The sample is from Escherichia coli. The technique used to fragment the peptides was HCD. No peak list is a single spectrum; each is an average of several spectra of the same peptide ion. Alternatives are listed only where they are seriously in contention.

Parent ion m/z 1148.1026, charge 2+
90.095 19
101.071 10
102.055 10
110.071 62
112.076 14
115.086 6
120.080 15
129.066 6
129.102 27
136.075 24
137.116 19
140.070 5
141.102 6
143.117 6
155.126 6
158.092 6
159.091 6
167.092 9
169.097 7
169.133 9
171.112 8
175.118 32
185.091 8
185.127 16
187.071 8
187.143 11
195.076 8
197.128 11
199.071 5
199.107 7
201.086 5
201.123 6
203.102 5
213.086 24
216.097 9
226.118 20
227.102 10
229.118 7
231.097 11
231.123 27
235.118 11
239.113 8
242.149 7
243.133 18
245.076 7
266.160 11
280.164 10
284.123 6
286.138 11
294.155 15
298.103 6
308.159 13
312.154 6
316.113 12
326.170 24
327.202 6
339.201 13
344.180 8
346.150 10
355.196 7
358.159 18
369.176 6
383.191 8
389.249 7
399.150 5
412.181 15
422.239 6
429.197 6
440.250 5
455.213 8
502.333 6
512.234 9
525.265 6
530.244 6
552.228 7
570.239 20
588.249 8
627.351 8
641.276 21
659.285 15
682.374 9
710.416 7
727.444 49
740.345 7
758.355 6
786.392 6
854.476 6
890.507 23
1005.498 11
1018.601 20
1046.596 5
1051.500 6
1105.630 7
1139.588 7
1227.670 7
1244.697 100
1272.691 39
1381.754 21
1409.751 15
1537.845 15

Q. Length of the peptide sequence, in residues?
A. Residues: 19.

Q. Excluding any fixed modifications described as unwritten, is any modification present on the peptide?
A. Yes. Reportable: formylation on K8.

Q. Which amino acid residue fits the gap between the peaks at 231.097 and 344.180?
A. The gap equals 113.083 and corresponds to leucine or isoleucine (L/I), which has a residue mass of 113.084.

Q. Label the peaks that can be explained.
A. 175.118 (y1 +R), 389.249 (y3 +TI), 502.333 (y4 +L), 727.444 (y6 +PQ), 890.507 (y7 +Y), 1018.601 (y8 +K), 1244.697 (y10 +PE), 1381.754 (y11 +H), 1537.845 (y12 +K[Formyl]), 854.476 (y14^2 +AV), 231.097 (b2 +ET), 344.180 (b3 +L), 588.249 (b5 +ED), 659.285 (b6 +A), 758.355 (b7 +V), 1051.500 (b9 +K[Formyl]H), 158.092 (y1-NH3), 710.416 (y6-NH3), 1227.670 (y10-NH3), 682.374 (y11-H2O^2), 213.086 (b2-H2O), 326.170 (b3-H2O), 455.213 (b4-H2O), 570.239 (b5-H2O), 641.276 (b6-H2O), 740.345 (b7-H2O), 102.055 (a1), 203.102 (a2), 1139.588 (p-NH3^2), 143.117 (internal AV-CO), 171.112 (internal AV), 187.071 (internal DA), 199.107 (internal PE-CO), 226.118 (internal PQ), 227.102 (internal PE), 235.118 (internal HP), 242.149 (internal QL), 243.133 (internal LE), 245.076 (internal ED), 266.160 (internal K[Formyl]H-CO), 286.138 (internal DAV), 294.155 (internal K[Formyl]H), 298.103 (internal EDA-H2O), 316.113 (internal EDA), 327.202 (internal AVK[Formyl]), 339.201 (internal PQL), 355.196 (internal PEK), 358.159 (internal LED), 429.197 (internal LEDA), 440.250 (internal PQLT), 101.071 (imm Q), 110.071 (imm H), 136.075 (imm Y)

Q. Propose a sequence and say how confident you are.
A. ETLEDAVK[Formyl]HPEKYPQLTIR (90%); ETLEDAVKHPEK[Formyl]YPQLTIR (5%)

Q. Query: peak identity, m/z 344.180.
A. The signal at m/z 344.180 is annotated b3: the first 3 residues (ETL), charge 1+.

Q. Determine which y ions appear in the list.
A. y1, y3, y4, y6, y7, y8, y10, y11, y12 and y14.

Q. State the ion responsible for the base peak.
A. The peak at m/z 1244.697 is y10: the last 10 residues (PEKYPQLTIR), charge 1+.